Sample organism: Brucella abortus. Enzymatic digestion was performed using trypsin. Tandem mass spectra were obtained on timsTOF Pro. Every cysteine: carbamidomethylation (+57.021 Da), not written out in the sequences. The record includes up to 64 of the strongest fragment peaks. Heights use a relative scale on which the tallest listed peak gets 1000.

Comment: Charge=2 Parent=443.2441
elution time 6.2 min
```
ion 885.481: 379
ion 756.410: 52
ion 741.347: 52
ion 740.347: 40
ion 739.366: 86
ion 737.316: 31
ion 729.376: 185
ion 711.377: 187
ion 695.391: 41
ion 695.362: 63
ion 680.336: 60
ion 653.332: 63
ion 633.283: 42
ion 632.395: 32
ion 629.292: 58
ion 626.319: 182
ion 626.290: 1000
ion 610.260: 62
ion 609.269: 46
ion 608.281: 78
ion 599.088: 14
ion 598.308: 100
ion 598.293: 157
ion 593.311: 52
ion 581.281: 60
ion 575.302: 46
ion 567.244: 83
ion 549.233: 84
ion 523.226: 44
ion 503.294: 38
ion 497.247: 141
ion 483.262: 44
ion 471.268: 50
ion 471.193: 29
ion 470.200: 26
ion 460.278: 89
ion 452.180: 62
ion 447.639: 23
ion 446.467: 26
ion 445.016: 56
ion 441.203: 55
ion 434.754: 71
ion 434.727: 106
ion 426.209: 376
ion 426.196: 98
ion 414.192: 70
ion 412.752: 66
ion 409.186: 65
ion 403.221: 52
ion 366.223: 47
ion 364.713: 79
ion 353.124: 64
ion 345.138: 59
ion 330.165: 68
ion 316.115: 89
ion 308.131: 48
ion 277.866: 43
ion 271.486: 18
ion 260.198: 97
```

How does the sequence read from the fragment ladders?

The 2+ precursor at m/z 443.2441 corresponds to a neutral mass of 884.474 Da.

In the y series, reading runs from the C-terminus and begins at water plus a proton (19.018):
y2 260.198: +241.180 = tentatively K + L/I, order unknown
y4 460.278: +200.080 = tentatively A + E, order unknown
y5 575.302: +115.024 = D
y7 729.376: +154.074 = tentatively G + P, order unknown
Taking the last y ion from MH+ leaves 156.10 = R

Stepping through the b ions from the N-terminus, beginning from a proton (1.007):
b ion 426.209: +425.202 = a gap, not read here
b ion 497.247: +71.038 = A
b ion 626.290: +129.043 = E
b ion 739.366: +113.076 = L/I
Going from the last b ion to the whole peptide (MH+ minus water): 128.10 = K

The steps fix R(154.074 Da)DAELK, where a mass stands for residues that they leave open. Any L could be I.

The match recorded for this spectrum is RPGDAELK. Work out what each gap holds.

Gap 154.074 -> PG (154.074)
Calculated mass 884.472 Da; observed 884.474 Da.

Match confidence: 99%
Labelled peaks: 626.290 (b(6)); 885.481 (precursor); 426.209 (b(4)); 711.377 (y(7)-H2O); 729.376 (y(7)); 598.293 (a(6)); 497.247 (b(5)); 434.727 (precursor-NH3^2); 260.198 (y(2)); 316.115 (internal-DAE); 460.278 (y(4)); 739.366 (b(7)); 608.281 (b(6)-H2O); 409.186 (b(4)-NH3); 575.302 (y(5)); 609.269 (b(6)-NH3)